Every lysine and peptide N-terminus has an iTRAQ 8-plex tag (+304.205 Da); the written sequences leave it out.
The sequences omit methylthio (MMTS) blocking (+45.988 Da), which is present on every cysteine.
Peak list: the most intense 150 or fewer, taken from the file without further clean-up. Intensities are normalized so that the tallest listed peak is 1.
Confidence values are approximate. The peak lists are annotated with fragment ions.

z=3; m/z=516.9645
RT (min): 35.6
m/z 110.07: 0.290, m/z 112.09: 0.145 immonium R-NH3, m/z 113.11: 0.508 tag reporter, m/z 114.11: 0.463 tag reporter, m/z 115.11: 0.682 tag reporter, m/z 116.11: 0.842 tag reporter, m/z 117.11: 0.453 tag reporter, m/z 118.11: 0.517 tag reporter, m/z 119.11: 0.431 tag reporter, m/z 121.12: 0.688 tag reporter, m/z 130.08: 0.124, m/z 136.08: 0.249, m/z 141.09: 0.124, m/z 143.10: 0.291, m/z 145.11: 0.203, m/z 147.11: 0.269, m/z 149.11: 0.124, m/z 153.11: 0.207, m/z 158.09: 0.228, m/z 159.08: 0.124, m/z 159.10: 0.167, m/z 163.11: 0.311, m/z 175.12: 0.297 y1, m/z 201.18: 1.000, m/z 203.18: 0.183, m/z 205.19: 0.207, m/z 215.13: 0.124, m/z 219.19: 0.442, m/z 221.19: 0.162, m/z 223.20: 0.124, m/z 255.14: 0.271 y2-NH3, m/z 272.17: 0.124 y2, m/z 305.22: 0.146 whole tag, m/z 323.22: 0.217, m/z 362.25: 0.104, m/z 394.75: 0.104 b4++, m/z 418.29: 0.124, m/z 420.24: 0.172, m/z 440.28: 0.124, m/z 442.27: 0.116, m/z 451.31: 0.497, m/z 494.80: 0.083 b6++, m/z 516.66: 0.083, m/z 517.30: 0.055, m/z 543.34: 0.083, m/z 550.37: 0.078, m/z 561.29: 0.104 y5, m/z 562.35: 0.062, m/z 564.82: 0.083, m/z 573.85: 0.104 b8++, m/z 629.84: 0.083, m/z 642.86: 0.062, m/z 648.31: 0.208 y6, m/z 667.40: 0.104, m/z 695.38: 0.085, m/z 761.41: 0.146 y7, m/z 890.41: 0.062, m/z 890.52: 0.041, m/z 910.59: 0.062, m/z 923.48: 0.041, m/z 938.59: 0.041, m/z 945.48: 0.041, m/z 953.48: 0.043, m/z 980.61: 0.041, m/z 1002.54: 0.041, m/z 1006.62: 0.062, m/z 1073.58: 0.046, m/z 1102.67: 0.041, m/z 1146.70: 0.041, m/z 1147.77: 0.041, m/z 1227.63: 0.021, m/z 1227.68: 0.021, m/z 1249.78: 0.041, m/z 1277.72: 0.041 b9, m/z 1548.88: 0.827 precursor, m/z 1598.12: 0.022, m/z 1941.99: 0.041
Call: VRVELSTGMPR, probability 90%
PTMs: only the fixed ones; Calculated monoisotopic mass: 1547.8761 Da; Explained intensity: 48%; Bond coverage: 6 of 10; Taxon: Homo sapiens

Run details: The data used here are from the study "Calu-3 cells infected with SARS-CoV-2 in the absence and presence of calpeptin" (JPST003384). The sample under study is from Homo sapiens. Sample details: strain: Calu-3; material: cells. The digest was prepared with trypsin. Mass spectrometer: TripleTOF 5600.